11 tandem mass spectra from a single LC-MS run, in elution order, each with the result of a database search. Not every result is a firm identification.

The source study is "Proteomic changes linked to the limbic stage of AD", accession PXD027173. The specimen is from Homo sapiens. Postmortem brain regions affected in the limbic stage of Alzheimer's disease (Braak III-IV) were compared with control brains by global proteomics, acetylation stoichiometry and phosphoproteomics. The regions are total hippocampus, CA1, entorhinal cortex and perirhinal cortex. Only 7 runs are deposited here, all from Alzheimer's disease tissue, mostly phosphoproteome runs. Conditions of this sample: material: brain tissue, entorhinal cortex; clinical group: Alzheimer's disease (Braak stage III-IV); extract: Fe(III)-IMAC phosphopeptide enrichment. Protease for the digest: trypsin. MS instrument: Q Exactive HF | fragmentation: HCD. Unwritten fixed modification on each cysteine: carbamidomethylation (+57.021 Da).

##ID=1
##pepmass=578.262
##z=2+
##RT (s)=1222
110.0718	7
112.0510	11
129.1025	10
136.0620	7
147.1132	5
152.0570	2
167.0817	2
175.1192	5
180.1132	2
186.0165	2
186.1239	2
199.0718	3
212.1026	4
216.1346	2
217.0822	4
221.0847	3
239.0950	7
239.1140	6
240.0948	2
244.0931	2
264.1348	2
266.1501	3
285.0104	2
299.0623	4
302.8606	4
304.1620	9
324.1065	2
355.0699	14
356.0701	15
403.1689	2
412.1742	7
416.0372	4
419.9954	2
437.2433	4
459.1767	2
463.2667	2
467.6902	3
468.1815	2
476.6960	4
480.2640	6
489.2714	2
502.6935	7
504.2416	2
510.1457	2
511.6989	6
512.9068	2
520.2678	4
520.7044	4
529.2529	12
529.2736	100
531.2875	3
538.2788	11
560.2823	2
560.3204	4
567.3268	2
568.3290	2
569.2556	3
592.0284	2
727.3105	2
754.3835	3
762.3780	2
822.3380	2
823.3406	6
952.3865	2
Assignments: no ion series assigned
Call: none found

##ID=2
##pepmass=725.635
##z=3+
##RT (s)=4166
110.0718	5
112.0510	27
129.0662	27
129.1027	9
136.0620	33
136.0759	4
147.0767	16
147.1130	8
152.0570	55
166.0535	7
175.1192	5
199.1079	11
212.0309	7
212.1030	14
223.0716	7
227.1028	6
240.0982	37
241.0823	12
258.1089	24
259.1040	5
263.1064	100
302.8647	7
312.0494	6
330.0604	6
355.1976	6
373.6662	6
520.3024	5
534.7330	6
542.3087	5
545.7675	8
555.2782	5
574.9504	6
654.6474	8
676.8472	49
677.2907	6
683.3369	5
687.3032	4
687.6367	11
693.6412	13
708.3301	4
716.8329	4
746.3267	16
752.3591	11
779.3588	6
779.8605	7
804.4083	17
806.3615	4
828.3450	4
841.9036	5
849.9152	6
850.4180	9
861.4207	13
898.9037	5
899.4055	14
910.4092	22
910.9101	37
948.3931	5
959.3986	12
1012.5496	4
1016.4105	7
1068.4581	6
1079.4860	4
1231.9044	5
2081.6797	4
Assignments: no ion series assigned
Call: no peptide assigned

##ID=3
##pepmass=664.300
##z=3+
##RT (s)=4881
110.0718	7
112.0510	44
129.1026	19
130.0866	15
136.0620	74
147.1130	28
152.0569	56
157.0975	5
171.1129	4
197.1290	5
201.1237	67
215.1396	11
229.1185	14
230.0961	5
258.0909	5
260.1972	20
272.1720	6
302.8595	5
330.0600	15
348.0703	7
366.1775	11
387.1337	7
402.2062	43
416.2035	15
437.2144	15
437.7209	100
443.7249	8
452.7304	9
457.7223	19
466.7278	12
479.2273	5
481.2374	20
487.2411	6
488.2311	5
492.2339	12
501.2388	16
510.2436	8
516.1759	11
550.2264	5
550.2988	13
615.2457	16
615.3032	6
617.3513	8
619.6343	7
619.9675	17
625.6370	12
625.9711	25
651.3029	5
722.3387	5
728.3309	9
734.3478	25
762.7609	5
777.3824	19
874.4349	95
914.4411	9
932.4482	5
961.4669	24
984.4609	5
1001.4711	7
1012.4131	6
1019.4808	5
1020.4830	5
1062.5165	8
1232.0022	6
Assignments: no ion series assigned
Call: unknown

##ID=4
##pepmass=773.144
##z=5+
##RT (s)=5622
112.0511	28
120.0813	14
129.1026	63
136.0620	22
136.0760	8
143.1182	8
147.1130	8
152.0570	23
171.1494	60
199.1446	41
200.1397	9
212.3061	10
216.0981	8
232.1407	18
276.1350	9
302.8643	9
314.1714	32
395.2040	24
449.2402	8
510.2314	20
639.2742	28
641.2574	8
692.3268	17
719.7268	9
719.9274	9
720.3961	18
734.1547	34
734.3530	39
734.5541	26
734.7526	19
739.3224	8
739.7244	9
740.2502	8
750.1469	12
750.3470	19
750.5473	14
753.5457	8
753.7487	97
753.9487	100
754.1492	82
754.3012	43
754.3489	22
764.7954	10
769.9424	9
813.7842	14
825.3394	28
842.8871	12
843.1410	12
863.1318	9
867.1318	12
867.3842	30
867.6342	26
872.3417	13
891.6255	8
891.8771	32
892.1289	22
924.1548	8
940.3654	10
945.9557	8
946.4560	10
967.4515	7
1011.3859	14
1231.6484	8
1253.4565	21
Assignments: no ion series assigned
Call: no peptide assigned

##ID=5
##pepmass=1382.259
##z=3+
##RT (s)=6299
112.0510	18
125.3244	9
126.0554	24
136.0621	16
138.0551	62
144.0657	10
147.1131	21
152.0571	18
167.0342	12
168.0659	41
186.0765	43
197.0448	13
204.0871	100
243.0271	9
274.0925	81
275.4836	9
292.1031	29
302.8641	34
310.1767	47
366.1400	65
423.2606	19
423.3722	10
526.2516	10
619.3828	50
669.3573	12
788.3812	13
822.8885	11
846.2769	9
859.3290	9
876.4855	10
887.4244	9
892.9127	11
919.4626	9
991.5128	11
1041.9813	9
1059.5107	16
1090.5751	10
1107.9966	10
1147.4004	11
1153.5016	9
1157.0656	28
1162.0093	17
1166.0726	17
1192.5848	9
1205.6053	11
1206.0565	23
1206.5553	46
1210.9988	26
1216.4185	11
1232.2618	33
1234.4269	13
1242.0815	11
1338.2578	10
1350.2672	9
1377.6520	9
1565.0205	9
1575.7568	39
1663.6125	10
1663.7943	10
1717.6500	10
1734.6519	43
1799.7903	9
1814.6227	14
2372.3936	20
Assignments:
| m/z | ion |
|---|---|
| 147.1131 | y1 +K |
| 310.1767 | y2 +Y |
| 423.2606 | y3 +I |
| 619.3828 | y5 +PV |
| 876.4855 | y7 +EQ |
| 991.5128 | y8 +D |
| 1090.5751 | y9 +V |
| 1205.6053 | y10 +D |
| 1377.6520 | y12 +GD |
| 1575.7568 | y14 +PT |
| 788.3812 | y14++ |
| 1107.9966 | y20++ |
| 1206.0565 | y22++ +PV |
| 1147.4004 | b10 |
| 1234.4269 | b11 +S |
| 1663.6125 | b16 |
| 1734.6519 | b17 +A |
| 822.8885 | y15-H3PO4++ |
| 1157.0656 | y22-H3PO4++ |
| 1192.5848 | y23-H3PO4++ |
| 1216.4185 | b11-H2O |
| 1206.5553 | y22++ M+1 |
Call: ICDGHGCEAM(ox)SPSSSAAPVSSGLQS(ph)PTGDDVDEQPVIYK (85%) or none of these (15%)

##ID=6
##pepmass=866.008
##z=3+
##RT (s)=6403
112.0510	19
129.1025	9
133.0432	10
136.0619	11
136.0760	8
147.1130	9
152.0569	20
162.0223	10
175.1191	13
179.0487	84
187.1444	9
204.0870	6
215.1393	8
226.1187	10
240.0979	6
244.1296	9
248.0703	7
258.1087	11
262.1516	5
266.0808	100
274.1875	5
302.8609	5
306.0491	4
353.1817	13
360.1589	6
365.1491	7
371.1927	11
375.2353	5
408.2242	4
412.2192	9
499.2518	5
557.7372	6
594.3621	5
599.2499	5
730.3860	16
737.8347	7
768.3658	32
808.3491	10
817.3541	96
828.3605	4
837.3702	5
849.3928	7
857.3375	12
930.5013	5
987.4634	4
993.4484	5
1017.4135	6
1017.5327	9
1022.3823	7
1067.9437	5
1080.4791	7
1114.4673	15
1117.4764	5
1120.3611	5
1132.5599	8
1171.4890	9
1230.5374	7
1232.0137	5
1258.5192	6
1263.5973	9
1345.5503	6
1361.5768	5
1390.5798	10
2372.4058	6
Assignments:
| m/z | ion |
|---|---|
| 179.0487 | y1 +C |
| 266.0808 | y2 +S |
| 365.1491 | y3 +V |
| 1017.4135 | y9 |
| 1114.4673 | y10 +P |
| 557.7372 | y10++ |
| 1171.4890 | y11 +G |
| 1258.5192 | y12 +S |
| 1345.5503 | y13 +S |
| 215.1393 | b2 +TL |
| 248.0703 | y2-H2O |
| 412.2192 | b4-H3PO4 |
| 499.2518 | b5-H3PO4 |
| 1120.3611 | b10-H2O |
| 187.1444 | a2 |
| 360.1589 | internal MEV |
| 133.0432 | Imm-C(cam) |
Call: TLS(ph)QSS(ph)ESGTLSSGPPGHTMEVSC (20%) or TLS(ph)QSSES(ph)GTLSSGPPGHTMEVSC (20%) or TLSQS(ph)SES(ph)GTLSSGPPGHTMEVSC (15%) or TLSQS(ph)S(ph)ESGTLSSGPPGHTMEVSC (10%) or none of these (35%)
The peaks do not settle the modification site.

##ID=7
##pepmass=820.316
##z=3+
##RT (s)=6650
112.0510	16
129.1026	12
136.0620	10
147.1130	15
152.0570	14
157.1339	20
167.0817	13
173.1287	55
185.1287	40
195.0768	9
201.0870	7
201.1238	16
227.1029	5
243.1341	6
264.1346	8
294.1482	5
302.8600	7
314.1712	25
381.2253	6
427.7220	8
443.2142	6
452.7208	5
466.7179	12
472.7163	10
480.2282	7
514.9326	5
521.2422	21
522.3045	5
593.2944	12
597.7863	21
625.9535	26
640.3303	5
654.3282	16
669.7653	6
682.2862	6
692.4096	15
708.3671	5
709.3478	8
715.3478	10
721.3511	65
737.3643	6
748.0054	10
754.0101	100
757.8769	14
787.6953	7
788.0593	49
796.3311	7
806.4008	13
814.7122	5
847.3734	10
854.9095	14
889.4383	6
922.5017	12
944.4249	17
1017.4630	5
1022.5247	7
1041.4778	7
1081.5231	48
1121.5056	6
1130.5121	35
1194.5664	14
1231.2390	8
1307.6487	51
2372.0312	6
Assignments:
| m/z | ion |
|---|---|
| 147.1130 | y1 +K |
| 294.1482 | y2 +M(ox) |
| 480.2282 | y3 +W |
| 682.2862 | y5 +SD |
| 796.3311 | y6 +N |
| 185.1287 | b2 +IA |
| 314.1712 | b3 +E |
| 129.1026 | y1-H2O |
| 157.1339 | a2 |
Call: IAELEEEQSQGS(ph)T(ph)TNSDWM(ox)K (20%) or IAELEEEQSQGS(ph)TT(ph)NSDWM(ox)K (20%) or IAELEEEQS(ph)QGS(ph)TTNSDWM(ox)K (15%) or IAELEEEQS(ph)QGST(ph)TNSDWM(ox)K (10%) or none of these (35%)
The peaks do not settle the modification site.

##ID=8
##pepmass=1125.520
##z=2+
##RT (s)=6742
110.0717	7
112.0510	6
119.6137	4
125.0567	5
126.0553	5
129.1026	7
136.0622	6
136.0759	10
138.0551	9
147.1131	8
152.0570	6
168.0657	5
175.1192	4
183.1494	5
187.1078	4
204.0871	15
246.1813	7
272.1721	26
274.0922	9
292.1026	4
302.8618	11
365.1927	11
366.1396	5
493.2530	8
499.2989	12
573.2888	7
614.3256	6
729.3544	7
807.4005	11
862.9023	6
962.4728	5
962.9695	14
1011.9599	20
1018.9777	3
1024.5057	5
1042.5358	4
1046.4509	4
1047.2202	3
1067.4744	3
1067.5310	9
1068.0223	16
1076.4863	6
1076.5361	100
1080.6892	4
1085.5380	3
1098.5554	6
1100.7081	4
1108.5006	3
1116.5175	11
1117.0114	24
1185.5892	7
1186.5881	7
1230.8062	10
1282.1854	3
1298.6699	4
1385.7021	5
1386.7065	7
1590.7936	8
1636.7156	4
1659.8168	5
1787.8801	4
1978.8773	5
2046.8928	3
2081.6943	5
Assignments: no ion series assigned
Call: unknown

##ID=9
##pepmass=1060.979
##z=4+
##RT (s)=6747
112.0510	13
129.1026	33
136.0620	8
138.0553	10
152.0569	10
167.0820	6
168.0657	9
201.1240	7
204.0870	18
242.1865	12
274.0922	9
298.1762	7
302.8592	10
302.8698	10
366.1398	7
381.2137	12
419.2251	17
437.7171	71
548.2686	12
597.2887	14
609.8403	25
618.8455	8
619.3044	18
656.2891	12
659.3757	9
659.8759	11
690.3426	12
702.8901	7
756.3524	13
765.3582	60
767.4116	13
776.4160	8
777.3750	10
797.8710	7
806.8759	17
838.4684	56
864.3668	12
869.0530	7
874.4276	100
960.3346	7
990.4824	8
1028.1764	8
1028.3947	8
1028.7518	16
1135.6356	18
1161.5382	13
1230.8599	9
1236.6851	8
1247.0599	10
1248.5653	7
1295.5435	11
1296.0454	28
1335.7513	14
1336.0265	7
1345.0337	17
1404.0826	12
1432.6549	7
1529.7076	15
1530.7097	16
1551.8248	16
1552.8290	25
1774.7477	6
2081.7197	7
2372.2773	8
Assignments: no ion series assigned
Call: no peptide assigned

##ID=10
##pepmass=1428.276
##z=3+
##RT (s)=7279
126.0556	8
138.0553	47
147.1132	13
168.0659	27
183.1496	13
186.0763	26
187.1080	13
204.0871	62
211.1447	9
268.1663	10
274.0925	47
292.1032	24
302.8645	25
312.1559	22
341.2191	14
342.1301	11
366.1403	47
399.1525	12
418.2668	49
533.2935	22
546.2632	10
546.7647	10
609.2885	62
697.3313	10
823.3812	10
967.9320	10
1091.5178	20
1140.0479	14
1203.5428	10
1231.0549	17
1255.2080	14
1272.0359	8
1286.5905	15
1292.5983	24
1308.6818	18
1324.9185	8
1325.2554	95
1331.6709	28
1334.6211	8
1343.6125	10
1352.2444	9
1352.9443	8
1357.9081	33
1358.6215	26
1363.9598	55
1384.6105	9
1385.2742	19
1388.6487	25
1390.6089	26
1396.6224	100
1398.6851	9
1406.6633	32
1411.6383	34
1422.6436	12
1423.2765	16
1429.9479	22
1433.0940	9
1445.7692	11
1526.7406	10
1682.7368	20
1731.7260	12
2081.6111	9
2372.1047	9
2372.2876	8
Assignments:
| m/z | ion |
|---|---|
| 147.1132 | y1 +K |
| 418.2668 | y4 +GTI |
| 533.2935 | y5 +D |
| 312.1559 | b3 +DVP |
| 823.3812 | b8 |
| 187.1080 | a2 |
Call: DVPLGPEDPKEEDGSFDYSDEDNKPLQGS(ph)QTS(ph)LDGTIK (20%) or DVPLGPEDPKEEDGSFDYSDEDNKPLQGS(ph)QT(ph)SLDGTIK (10%) or DVPLGPEDPKEEDGSFDYSDEDNKPLQGSQT(ph)S(ph)LDGTIK (10%) or none of these (60%)
The peaks do not settle the modification site.

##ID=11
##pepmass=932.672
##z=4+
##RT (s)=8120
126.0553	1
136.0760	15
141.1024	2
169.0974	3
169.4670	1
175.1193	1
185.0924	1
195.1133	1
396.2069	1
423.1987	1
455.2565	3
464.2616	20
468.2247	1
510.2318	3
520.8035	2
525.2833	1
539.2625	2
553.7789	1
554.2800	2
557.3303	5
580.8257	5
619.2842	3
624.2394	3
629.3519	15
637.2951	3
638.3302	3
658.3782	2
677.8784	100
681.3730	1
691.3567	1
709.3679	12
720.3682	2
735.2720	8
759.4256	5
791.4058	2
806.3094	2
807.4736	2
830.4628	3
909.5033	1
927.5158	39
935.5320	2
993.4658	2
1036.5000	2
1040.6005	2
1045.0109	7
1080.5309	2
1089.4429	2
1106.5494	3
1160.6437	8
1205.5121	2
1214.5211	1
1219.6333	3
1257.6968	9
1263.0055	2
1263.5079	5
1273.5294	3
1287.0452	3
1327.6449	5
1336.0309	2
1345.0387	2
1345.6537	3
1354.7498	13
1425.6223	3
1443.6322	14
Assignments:
| m/z | ion |
|---|---|
| 557.3303 | y5 |
| 658.3782 | y6 +T |
| 759.4256 | y7 +T |
| 830.4628 | y8 +A |
| 927.5158 | y9 +P |
| 464.2616 | y9++ |
| 1040.6005 | y10 +L |
| 520.8035 | y10++ |
| 1425.6223 | y26++ |
| 423.1987 | b4 |
| 510.2318 | b5 +S |
| 720.3682 | b7 +PL |
| 791.4058 | b8 +A |
| 396.2069 | b8++ |
| 993.4658 | b10 +SD |
| 1106.5494 | b11 +I |
| 553.7789 | b11++ |
| 1219.6333 | b12 +L |
| 1263.0055 | b24++ |
| 909.5033 | y9-H2O |
| 455.2565 | y9-H2O++ |
| 1336.0309 | b25-NH3++ |
| 136.0760 | Imm-Y |
| 554.2800 | b11++ M+1 |
| 1263.5079 | b24++ M+1 |
Call: GHDLSPLASDILTNTS(ph)GSM(ox)DEGDDYLPATTPALEK (25%) or GHDLSPLASDILTNTSGS(ph)M(ox)DEGDDYLPATTPALEK (25%) or GHDLSPLASDILT(ph)NTSGSM(ox)DEGDDYLPATTPALEK (15%) or GHDLSPLASDILTNT(ph)SGSM(ox)DEGDDYLPATTPALEK (15%) or none of these (20%)
The peaks do not settle the modification site.